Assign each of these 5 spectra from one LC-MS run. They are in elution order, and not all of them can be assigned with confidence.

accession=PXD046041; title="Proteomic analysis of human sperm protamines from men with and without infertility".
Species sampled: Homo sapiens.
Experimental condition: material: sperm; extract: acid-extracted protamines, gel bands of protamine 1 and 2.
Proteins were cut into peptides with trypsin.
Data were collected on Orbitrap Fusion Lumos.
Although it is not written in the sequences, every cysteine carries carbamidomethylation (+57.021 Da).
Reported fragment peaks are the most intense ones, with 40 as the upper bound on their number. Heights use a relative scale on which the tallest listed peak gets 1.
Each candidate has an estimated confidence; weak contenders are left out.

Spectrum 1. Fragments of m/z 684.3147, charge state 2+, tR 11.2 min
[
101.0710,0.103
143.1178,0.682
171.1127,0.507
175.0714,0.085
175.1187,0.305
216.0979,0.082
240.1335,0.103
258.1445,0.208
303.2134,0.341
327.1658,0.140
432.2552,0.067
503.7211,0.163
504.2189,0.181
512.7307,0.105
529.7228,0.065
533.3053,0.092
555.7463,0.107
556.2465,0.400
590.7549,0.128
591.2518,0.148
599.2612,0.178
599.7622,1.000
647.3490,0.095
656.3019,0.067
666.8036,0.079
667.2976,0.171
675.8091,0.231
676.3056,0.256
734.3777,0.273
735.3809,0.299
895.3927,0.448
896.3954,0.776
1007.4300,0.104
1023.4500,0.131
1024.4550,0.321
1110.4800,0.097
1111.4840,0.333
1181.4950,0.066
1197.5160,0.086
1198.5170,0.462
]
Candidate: GLSSQ(+0.98)CSNTEKR [60%]; alternatively GLSSQCSN(+0.98)TEKR [35%]
The doubt is over which residue is modified.
Interpreted peaks for the first candidate: 143.1178: a2, 171.1127: b2, 175.0714: int(SS), 175.1187: y1, 216.0979: int(NT), 240.1335: b3-H2O, 258.1445: b3, 303.2134: y2, 327.1658: b4-H2O, 432.2552: y3, 503.7211: y8-NH3++, 504.2189: y8-NH3++ 13C, 533.3053: y4, 555.7463: y9++, 599.2612: y10++, 647.3490: y5, 734.3777: y6, 1023.4500: y8, 1110.4800: y9, 1197.5160: y10

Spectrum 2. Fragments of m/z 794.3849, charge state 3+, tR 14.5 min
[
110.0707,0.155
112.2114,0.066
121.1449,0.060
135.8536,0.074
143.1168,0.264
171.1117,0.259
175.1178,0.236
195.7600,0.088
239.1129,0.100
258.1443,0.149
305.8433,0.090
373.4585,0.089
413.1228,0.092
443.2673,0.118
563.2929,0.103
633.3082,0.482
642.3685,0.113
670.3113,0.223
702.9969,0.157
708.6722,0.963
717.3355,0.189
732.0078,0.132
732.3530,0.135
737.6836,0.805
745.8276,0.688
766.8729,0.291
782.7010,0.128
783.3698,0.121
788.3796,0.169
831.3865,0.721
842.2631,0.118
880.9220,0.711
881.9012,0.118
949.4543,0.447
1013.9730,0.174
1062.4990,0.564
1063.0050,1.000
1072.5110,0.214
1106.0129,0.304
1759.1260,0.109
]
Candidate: GLSPEHVEVYERTHGQSHYR [90%]
Interpreted peaks: 110.0707: H immonium, 143.1168: a2, 171.1117: b2, 175.1178: y1, 239.1129: int(TH), 258.1443: b3, 708.6722: y17+++, 717.3355: y11++, 737.6836: y18+++, 766.8729: y12++, 788.3796: precursor-H2O+++, 831.3865: y13++, 880.9220: y14++, 949.4543: y15++, 1013.9730: y16++, 1062.4990: y17++, 1063.0050: y17++ 13C, 1106.0129: y18++

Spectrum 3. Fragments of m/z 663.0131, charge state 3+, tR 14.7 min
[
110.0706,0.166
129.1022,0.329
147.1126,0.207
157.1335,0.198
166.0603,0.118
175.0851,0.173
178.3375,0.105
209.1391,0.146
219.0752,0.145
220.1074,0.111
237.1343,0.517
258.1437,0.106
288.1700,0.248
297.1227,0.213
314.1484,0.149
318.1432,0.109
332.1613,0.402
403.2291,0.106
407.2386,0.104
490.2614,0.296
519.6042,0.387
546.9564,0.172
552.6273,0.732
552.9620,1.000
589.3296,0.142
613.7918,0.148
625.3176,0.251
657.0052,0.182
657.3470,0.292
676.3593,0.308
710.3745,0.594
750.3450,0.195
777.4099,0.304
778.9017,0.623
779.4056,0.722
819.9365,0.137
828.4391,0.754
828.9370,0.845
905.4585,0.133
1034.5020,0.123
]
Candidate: LW(+31.99)VHGLSKEQTSVSGAQK [90%]
Interpreted peaks: 110.0706: H immonium, 129.1022: y1-H2O, 147.1126: y1, 209.1391: int(VH-CO), 237.1343: int(VH), 258.1437: y2-NH3, 314.1484: b2-H2O, 318.1432: int(W(+31.99)V), 332.1613: b2, 403.2291: y4, 407.2386: int(VHGL), 490.2614: y5, 519.6042: y15+++, 552.6273: y16+++, 552.9620: y16+++ 13C, 589.3296: y6, 625.3176: y17+++, 657.0052: precursor-H2O+++, 676.3593: y7, 710.3745: y14++, 777.4099: y8, 778.9017: y15++, 779.4056: y15++ 13C, 828.4391: y16++, 828.9370: y16++ 13C, 1034.5020: y10

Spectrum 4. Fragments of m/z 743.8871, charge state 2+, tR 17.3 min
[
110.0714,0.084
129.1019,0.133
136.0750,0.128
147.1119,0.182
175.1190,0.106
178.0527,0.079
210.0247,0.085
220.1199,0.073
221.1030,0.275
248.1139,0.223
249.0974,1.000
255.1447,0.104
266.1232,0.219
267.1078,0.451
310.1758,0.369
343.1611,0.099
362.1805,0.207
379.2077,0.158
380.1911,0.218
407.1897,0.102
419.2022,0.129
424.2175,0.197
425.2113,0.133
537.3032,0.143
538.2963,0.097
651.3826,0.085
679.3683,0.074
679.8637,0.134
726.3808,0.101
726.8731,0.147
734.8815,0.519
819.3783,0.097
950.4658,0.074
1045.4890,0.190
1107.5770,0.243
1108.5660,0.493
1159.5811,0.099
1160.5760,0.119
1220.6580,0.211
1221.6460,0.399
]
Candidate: QHLGGSQQ(+0.98)LLNYK [35%]; alternatively QHLGGSQ(+0.98)QLLNYK [35%]; alternatively Q(+0.98)HLGGSQQLLNYK [25%]
The doubt is over which residue is modified.
Interpreted peaks for the first candidate: 110.0714: H immonium, 129.1019: y1-H2O, 136.0750: Y immonium, 147.1119: y1, 248.1139: b2-H2O, 249.0974: b2-NH3, 266.1232: b2, 310.1758: y2, 362.1805: b3-NH3, 379.2077: b3, 407.1897: y3-NH3, 419.2022: b8++, 424.2175: y3, 537.3032: y4, 679.8637: y12++, 734.8815: precursor-H2O++, 819.3783: b8-H2O, 950.4658: b9, 1108.5660: y10, 1159.5811: b11-H2O, 1160.5760: b11-NH3, 1221.6460: y11

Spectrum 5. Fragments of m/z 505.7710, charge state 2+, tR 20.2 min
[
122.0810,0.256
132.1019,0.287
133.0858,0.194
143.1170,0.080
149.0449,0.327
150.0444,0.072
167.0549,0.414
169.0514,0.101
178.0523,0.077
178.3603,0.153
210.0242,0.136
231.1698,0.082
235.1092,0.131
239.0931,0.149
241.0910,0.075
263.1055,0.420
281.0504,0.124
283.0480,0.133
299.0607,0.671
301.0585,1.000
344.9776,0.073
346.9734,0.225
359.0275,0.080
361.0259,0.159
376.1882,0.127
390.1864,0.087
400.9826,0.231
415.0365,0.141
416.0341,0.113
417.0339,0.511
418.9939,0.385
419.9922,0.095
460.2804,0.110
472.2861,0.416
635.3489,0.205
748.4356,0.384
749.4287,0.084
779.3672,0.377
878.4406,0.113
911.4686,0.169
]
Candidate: VM(+31.99)LYPSRI [90%]
Interpreted peaks: 132.1019: y1, 235.1092: a2, 263.1055: b2, 376.1882: b3, 472.2861: y4, 635.3489: y5, 748.4356: y6, 911.4686: y7